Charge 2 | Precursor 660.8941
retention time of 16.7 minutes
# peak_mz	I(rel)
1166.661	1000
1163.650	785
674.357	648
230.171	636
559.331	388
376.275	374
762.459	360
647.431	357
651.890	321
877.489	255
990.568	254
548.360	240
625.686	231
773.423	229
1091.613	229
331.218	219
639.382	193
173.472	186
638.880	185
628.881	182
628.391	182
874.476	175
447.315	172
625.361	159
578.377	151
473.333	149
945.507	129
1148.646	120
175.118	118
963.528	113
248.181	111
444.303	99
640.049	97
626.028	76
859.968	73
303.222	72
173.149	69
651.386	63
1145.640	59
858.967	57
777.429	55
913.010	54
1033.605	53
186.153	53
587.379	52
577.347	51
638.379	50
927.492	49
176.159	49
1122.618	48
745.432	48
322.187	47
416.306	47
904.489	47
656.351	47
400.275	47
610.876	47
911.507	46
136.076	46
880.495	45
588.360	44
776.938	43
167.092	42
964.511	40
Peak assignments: 376.28 -> y1 +K(tmt) | 447.32 -> y2 +A | 548.36 -> y3 +T | 647.43 -> y4 +V | 762.46 -> y5 +D | 877.49 -> y6 +D | 990.57 -> y7 +L | 331.22 -> b1 +(tmt)-T | 444.30 -> b2 +L | 559.33 -> b3 +D | 674.36 -> b4 +D | 773.42 -> b5 +V | 874.48 -> b6 +T | 945.51 -> b7 +A | 745.43 -> y5-NH3 | 656.35 -> b4-H2O | 927.49 -> b7-H2O | 303.22 -> a1 | 416.31 -> a2 | 651.89 -> prec-H2O^2 | 230.17 -> tag ion
Best candidate: (tmt)-TLDDVTAK(tmt) - 99%
Modified residues: a TMT 6/10/11-plex tag on the N-terminus and a TMT 6/10/11-plex tag on K8 | Formula: C52[13C]8H103N11[15N]2O19 | Theoretical neutral mass: 1319.7702 Da | Protein: Mitochondrial chaperonin 60 (cpn60C, I2FKQ9) | Protein positions: 452-459 | Protein's organism: Chlamydomonas reinhardtii | Neutral mass: 1319.774 Da | Order taken from the database: none

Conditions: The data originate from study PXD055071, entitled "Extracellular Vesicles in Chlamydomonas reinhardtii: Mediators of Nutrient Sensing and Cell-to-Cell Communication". The specimen is from Chlamydomonas reinhardtii. Sample details: material: extracellular vesicles from culture medium. Proteins were proteolysed with trypsin. Instrument and fragmentation method: Orbitrap Fusion, HCD.